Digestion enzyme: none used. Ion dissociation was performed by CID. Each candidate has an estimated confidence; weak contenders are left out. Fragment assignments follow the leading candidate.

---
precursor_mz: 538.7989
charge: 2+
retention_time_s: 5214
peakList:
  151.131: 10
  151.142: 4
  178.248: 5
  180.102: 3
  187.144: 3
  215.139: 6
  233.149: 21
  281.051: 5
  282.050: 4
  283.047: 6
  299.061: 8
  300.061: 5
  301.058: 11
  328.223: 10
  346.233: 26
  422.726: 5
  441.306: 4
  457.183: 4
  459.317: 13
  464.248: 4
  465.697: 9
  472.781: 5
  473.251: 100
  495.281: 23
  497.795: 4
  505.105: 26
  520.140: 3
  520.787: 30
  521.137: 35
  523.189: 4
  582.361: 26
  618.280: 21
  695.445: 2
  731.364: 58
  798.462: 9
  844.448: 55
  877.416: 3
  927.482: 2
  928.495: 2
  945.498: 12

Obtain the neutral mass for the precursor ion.
Using (m/z − 1.00728) × 2, the mass is 1075.583 Da.

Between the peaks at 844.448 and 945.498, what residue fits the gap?
Delta = 101.050; match: threonine (T) (residue mass 101.048).

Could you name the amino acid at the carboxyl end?
It is leucine or isoleucine (L/I).

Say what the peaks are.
{"y2": 233.149, "y3": 346.233, "y4": 459.317, "b5": 618.280, "b6": 731.364, "b7": 844.448, "b8": 945.498, "y2-H2O": 215.139, "y3-H2O": 328.223, "y4-H2O": 441.306, "y7-H2O": 798.462, "b8-H2O": 927.482}

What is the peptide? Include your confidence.
* IM(ox)EDIILTL (0.99)

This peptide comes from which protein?
Probable ATP-dependent RNA helicase DDX6 (DDX6, P26196), residues 259 to 267.